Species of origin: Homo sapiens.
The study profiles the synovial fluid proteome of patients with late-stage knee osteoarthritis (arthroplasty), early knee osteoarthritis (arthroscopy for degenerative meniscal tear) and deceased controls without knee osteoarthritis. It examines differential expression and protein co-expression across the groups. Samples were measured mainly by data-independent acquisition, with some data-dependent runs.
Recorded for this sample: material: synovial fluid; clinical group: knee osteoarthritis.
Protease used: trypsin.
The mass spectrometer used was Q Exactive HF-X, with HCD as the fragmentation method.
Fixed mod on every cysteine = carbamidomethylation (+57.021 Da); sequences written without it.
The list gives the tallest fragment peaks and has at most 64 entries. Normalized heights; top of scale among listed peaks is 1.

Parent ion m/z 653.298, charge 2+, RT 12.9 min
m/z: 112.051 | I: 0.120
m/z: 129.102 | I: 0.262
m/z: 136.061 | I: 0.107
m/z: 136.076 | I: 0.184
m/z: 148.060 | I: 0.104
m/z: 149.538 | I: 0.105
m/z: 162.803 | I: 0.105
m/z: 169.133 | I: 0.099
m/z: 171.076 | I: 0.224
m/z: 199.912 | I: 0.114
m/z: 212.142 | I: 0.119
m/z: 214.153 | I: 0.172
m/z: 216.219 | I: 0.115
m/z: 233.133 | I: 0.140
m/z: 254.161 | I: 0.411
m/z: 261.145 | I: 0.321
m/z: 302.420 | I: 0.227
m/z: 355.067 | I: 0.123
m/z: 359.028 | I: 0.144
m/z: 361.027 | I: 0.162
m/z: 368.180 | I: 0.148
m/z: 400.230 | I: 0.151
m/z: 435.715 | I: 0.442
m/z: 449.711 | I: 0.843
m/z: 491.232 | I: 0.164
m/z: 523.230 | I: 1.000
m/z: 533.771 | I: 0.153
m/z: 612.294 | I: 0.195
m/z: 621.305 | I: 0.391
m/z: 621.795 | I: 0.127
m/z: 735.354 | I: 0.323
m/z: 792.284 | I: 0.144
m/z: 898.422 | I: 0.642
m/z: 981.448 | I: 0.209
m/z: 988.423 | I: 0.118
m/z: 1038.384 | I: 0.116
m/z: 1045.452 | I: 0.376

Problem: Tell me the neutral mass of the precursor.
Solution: 1304.581 Da, calculated as (m/z − 1.00728) × 2.

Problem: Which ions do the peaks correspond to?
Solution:
148.060  y1 +E
261.145  y2 +L
254.161  b2 +RP
621.305  b5 +HET
735.354  b7 +GG
368.180  b7++
898.422  b8 +Y
449.711  b8++
1045.452  b9 +M[Oxidation]
523.230  b9++
981.448  b9-CH4SO
136.076  imm Y

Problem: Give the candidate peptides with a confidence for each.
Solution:
1) RPHETGGYM[Oxidation]LE, 0.99

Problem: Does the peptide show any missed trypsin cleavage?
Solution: It has none.

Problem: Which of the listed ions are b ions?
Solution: b2, b5, b7, b8 and b9.